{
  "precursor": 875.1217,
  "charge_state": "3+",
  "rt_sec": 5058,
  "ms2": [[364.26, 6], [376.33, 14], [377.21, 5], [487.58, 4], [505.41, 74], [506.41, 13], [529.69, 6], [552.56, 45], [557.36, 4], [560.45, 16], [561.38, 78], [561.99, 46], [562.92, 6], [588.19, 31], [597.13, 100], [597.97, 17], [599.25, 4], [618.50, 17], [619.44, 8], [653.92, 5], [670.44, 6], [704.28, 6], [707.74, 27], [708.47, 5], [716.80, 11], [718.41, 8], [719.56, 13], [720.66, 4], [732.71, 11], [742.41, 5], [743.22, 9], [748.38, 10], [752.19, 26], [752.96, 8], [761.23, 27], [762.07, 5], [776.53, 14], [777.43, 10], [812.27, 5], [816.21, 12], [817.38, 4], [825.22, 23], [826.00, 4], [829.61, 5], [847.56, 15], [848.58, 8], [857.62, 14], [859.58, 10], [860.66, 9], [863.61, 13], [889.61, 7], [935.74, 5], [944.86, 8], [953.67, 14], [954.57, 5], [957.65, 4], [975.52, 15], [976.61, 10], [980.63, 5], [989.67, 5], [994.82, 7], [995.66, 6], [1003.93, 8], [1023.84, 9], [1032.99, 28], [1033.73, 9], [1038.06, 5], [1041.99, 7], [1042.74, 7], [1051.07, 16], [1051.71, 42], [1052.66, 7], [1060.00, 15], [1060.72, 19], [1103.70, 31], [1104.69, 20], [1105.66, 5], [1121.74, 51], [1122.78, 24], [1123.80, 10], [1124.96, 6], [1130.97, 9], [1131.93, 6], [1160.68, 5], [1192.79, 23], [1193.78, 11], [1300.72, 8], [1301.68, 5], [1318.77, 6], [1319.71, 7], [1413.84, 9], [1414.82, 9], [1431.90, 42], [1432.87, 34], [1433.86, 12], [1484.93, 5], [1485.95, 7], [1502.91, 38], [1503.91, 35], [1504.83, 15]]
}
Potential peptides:
1) YLSPVSAEGAQGGTIAPM(ox)TGTIEK(tmt) - very strong, 99%
Modifications: oxidation on M18 and a TMT 6/10/11-plex tag on K24
Formula: C111[13C]4H188N27[15N]O39S
Calculated mass: 2622.3414 Da
Precursor mass error: +0.7 ppm
Bond coverage: 15 of 23
Protein match: Methylcrotonoyl-CoA carboxylase subunit alpha, mitochondrial (Mccc1, Q99MR8)
Organism: Mus musculus
Measured neutral mass: 2622.343 Da
Order not fixed by the main ion series: Y1-S3, P4-V5, S6-A7, G9-A10, G13-T14, P17-T19
Identified fragments:
ion	m/z
b_3	364.26
y_1	376.33
y_1 13C	377.21
y_2	505.41
y_2 13C	506.41
b_11++	552.56
b_5	560.45
y_8++	561.38
y_9++	597.13
y_3	618.50
b_15++	716.80
b_7	718.41
y_4	719.56
y_4 13C	720.66
y_12++	732.71
b_16-H2O++	743.22
b_16++ or y_13-H2O++	752.19
y_13++	761.23
y_5	776.53
y_14-H2O++	816.21
y_14++	825.22
b_8-H2O	829.61
b_8	847.56
b_8 13C	848.58
y_6-H2O	859.58
y_17++	953.67
b_10-H2O	957.65
b_10	975.52
b_10 13C	976.61
b_21++	1003.93
y_19-H2O++	1023.84
y_19++	1032.99
b_11	1103.70
y_8	1121.74
y_8 13C	1122.78
y_21++	1130.97
b_12	1160.68
y_9	1192.79
y_9 13C	1193.78
b_14-H2O	1300.72
b_14-H2O 13C	1301.68
b_14	1318.77
b_15-H2O	1413.84
b_15-H2O 13C	1414.82
b_15	1431.90
b_15 13C	1432.87
b_16-H2O	1484.93
b_16	1502.91
b_16 13C	1503.91

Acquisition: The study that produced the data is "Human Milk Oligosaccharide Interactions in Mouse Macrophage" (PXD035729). Sample: Mus musculus. The protease here was trypsin. MS/MS fragmentation: CID. Expect fragment mass errors of up to 0.5 m/z.